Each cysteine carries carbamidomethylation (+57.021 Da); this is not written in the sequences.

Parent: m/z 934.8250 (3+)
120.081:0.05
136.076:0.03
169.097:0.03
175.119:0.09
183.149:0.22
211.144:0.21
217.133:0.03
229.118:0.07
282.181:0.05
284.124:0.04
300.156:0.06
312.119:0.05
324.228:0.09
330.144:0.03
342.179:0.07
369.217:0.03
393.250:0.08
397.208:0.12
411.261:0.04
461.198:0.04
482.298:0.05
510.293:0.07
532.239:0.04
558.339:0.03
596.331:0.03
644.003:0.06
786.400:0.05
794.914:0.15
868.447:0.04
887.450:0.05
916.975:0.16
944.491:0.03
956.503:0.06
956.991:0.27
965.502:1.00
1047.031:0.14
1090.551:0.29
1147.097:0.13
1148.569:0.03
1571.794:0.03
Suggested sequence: LDAPIISYPPFPGNESNYLRAQIAR
Chance of being right: 0.99
Modified residues: none; Molecular formula: C128H196N34O37; Calculated monoisotopic mass: 2801.4501 Da; Share of listed intensity explained: 89%; Cleavages seen: 13 of 24; Observed mass: 2801.453 Da
Identified fragments: 175.119 [y1 +R]; 558.339 [y5]; 596.331 [y10^2]; 794.914 [y14^2]; 868.447 [y15^2 +F]; 916.975 [y16^2 +P]; 965.502 [y17^2 +P]; 1047.031 [y18^2 +Y]; 1090.551 [y19^2 +S]; 1147.097 [y20^2 +I]; 229.118 [b2 +LD]; 300.156 [b3 +A]; 397.208 [b4 +P]; 510.293 [b5 +I]; 1571.794 [y14-NH3]; 786.400 [y14-NH3^2]; 956.503 [y17-H2O^2]; 956.991 [y17-NH3^2]; 482.298 [a5]; 169.097 [int(AP)]; 183.149 [int(PI-CO)]; 211.144 [int(PI)]; 282.181 [int(API)]; 284.124 [int(DAP)]; 324.228 [int(PII)]; 342.179 [int(PPF)]; 411.261 [int(PIIS)]; 120.081 [F immonium]; 136.076 [Y immonium]

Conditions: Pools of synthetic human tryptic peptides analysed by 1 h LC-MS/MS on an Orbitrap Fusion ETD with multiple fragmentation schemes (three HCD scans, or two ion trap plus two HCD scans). Experimental condition: run type: standard. The technique used to fragment the peptides was HCD. Material: synthetic peptides.